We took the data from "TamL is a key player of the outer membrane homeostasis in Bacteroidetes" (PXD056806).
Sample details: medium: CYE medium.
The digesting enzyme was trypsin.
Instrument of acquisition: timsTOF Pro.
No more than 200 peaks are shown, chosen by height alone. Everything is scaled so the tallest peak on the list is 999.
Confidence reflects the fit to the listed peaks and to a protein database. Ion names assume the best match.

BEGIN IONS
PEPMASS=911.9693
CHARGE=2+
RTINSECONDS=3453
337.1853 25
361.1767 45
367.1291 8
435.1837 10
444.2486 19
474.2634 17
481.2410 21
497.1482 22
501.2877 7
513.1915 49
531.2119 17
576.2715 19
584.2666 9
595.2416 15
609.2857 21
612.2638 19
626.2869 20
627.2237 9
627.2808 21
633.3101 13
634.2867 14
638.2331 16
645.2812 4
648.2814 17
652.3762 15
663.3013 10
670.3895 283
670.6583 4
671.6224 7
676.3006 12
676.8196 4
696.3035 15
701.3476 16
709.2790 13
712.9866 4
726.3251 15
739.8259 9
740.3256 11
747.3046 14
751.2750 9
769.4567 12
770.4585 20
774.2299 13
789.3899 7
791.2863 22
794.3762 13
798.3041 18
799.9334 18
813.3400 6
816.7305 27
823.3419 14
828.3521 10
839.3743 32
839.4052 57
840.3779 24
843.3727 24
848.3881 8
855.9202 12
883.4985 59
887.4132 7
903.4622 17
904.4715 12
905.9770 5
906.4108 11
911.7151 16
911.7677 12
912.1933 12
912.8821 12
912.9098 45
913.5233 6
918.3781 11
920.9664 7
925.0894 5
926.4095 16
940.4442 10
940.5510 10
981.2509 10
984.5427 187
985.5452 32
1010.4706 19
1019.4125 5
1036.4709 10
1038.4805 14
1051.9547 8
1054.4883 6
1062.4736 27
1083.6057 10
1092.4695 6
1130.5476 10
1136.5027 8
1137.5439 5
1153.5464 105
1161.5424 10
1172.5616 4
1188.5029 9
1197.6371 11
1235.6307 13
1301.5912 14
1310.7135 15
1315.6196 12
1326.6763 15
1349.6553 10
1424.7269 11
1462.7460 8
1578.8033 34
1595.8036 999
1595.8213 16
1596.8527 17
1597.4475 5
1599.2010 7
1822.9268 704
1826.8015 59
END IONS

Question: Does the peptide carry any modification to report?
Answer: No, there is none to report.

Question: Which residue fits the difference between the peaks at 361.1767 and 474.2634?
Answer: Observed 113.0867, residue mass 113.0841, matched to leucine or isoleucine (L/I).

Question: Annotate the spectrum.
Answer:
| m/z | ion |
|---|---|
| 1595.8036 | y(15)+ |
| 1822.9268 | p+ |
| 670.3895 | y(6)+ |
| 984.5427 | y(9)+ |
| 1153.5464 | b(11)+ |
| 883.4985 | y(8)+ |
| 513.1915 | PGDEN internal |
| 361.1767 | y(3)+ |
| 1578.8033 | y(15)-NH3+ |
| 985.5452 | y(9)+ 13C |
| 839.3743 | b(8)+ |
| 840.3779 | b(8)+ 13C |
| 626.2869 | b(6)+ |
| 612.2638 | PGDENV internal |
| 474.2634 | y(4)+ |
| 903.4622 | p-NH3++ |
| 652.3762 | y(6)-H2O+ |
| 1326.6763 | y(12)+ |
| 769.4567 | y(7)+ |
| 1197.6371 | y(11)+ |
| 1424.7269 | y(13)-NH3+ |
| 740.3256 | b(7)+ |
| 940.4442 | b(9)+ |
| 1036.4709 | b(10)-H2O+ |
| 1083.6057 | y(10)+ |
| 1349.6553 | b(13)+ |
| 1136.5027 | b(11)-NH3+ |
| 1462.7460 | b(14)+ |
| 789.3899 | y(15)-H2O++ |
| 1054.4883 | b(10)+ |

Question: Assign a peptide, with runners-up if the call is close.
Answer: INPGDENVTNVPVIADR, 99%

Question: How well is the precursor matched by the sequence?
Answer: Using the theoretical m/z of 911.9683, one obtains an error of +1.1 ppm.

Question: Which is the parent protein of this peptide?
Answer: TonB-linked outer membrane protein, SusC/RagA family (SAMN05444388_11091, A0A1M5SQC9), residues 1119 to 1135.